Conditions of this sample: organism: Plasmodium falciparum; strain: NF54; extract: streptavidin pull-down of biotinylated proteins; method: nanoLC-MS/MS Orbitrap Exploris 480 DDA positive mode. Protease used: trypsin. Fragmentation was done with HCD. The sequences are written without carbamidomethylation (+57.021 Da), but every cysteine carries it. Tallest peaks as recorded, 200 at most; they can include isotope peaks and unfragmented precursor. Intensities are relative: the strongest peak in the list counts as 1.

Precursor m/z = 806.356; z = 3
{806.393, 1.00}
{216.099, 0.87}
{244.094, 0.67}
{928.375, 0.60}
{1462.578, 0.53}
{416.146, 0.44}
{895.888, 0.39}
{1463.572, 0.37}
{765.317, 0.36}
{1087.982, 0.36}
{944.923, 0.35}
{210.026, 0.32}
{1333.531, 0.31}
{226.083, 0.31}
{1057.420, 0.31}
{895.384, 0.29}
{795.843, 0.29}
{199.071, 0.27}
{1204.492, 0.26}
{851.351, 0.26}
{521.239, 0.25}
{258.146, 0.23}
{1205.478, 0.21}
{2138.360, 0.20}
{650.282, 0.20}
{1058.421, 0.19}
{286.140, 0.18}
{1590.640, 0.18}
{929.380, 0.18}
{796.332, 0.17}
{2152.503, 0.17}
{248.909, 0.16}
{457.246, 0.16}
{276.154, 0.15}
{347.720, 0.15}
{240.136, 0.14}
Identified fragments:
ion	m/z
a2	216.10
b2-H2O	226.08
b2	244.09
y2-H2O	258.15
y2	276.15
internal GDL	286.14
b4	416.15
internal AQKE	457.25
y4	521.24
y5	650.28
y6	765.32
y12^2	795.84
y13-NH3^2	851.35
y14^2	895.38
y14^2 iso1	895.89
y7	928.38
y7 iso1	929.38
y15^2	944.92
y8	1057.42
y8 iso1	1058.42
y9	1204.49
y10	1333.53
y11	1462.58
y11 iso1	1463.57
y12	1590.64
Putative peptide: NEGDLVAQKEEFEYDENMEK, 99%
Modifications: none | Chemical formula: C102H153N25O41S | Theoretical neutral mass: 2416.0377 Da | Matched intensity: 73% | Bond coverage: 14 of 19 | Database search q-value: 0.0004